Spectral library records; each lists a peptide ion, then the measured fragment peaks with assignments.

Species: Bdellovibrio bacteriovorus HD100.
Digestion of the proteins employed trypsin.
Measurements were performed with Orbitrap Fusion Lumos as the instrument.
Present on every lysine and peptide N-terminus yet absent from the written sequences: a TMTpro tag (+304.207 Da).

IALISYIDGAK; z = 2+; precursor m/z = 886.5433
226.813 : 72
226.829 : 100
226.840 : 8
230.169 : 13
236.311 : 7
305.214 : 31 = cleaved tag
307.972 : 6
323.224 : 15
329.202 : 6
390.299 : 8 = a1
418.298 : 31 = b1
451.319 : 47 = y1
452.284 : 10
453.728 : 7
461.633 : 7
477.073 : 7
489.336 : 27 = b2
576.832 : 18 = y8-18^2
579.376 : 40 = y3
602.419 : 19 = b3
620.368 : 9
625.356 : 20
651.436 : 8
663.371 : 11
715.504 : 14 = b4
745.371 : 7
779.493 : 9
793.371 : 11
795.359 : 9
798.507 : 12
802.529 : 9 = b5
808.496 : 10
895.563 : 17
916.018 : 7
938.542 : 12
1039.567 : 14 = y7-18
1057.588 : 8 = y7
1058.586 : 10 = y7 isotope
1079.687 : 8
1152.641 : 9
1155.849 : 9
1171.673 : 9
1284.743 : 8
P(correct): 99%